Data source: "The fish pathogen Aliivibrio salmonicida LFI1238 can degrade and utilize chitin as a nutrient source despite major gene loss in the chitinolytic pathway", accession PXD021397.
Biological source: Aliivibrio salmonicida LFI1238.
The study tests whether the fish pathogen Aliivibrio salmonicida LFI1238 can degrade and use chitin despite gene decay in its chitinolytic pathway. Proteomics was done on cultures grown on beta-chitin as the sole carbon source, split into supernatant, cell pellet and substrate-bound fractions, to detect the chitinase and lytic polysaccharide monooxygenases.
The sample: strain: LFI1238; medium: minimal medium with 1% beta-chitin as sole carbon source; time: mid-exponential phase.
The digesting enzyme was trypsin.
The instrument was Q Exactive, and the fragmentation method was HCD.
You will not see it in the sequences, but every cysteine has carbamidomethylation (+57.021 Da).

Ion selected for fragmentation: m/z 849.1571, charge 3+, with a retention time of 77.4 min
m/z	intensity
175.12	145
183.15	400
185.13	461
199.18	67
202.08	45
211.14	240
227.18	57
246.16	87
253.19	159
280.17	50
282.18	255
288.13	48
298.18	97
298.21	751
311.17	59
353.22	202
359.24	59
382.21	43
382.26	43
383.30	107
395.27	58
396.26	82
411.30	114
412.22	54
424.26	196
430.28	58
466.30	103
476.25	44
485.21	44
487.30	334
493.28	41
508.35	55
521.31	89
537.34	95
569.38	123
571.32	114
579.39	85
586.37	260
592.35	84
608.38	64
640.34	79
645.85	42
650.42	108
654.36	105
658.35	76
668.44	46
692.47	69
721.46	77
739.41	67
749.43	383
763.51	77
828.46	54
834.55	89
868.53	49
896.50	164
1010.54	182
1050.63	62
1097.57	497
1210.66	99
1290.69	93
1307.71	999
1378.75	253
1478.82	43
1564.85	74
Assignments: 175.12 = y1, 246.16 = y2, 359.24 = y3, 430.28 = y4, 487.30 = y5, 586.37 = y6, 749.43 = y7, 896.50 = y8, 1010.54 = y9, 1097.57 = y10, 1210.66 = y11, 1307.71 = y12, 654.36 = y12^2+, 1378.75 = y13, 739.41 = y14^2+, 1564.85 = y15, 185.13 = b2, 298.21 = b3, 411.30 = b4, 508.35 = b5, 692.47 = b7, 763.51 = b8, 834.55 = b9, 1290.69 = y12-NH3, 645.85 = y12-NH3^2+, 1050.63 = b11-H2O, 383.30 = a4, 183.15 = int LP-CO, 199.18 = int LL-CO, 202.08 = int SN, 211.14 = int LP, 227.18 = int LL, 280.17 = int PIS-H2O, 282.18 = int PLA, 298.18 = int PIS, 353.22 = int PLAA, 395.27 = int ALLP, 412.22 = int PISN, 424.26 = int PLAAA, 571.32 = int PLAAAF
Proposed peptide: LALLPLAAAFSVAPISNFYVGAIAR
Confidence: 0.99
Close rivals: nothing close
Elemental formula: C122H193N29O30
Theoretical neutral mass: 2544.4468 Da
Cleavages seen: 22 of 24
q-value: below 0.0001
Order not fixed by the main ion series: L1-A2, L6-A7